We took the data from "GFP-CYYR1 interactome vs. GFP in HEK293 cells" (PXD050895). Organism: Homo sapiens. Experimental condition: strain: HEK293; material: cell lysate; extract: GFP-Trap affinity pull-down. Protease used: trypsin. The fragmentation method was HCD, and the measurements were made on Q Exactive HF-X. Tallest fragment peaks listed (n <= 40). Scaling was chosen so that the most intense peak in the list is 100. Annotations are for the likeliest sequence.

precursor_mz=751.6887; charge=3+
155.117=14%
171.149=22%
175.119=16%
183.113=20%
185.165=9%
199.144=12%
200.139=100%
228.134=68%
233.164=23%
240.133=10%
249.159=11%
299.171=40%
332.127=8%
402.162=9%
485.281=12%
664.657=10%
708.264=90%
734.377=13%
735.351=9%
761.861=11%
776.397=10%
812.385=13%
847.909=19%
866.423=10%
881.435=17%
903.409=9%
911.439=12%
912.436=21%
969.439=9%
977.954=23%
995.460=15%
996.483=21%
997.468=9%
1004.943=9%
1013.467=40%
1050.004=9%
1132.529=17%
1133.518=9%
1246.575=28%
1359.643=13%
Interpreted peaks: 200.139 a2; 228.134 b2; 299.171 b3; 1013.467 y17++; 1246.575 y10; 977.954 y16++; 912.436 y15++; 847.909 y14++; 1132.529 y9; 881.435 y7; 175.119 y1; 995.460 y8; 812.385 y13++; 1359.643 y11; 761.861 y12++; 1004.943 y17-NH3++; 969.439 y16-NH3++; 903.409 y15-H2O++; 332.127 int(AME)
Possible identities:
1. NLAMEATYINHNFSQQCLR (0.99)
Formula: C96H149N29O30S2
Calculated monoisotopic mass: 2252.0467 Da
Precursor error: -1.1 ppm
Share of listed intensity explained: 58%
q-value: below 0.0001
Protein: Eukaryotic translation initiation factor 3 subunit D (EIF3D, O15371)
Taxon: Homo sapiens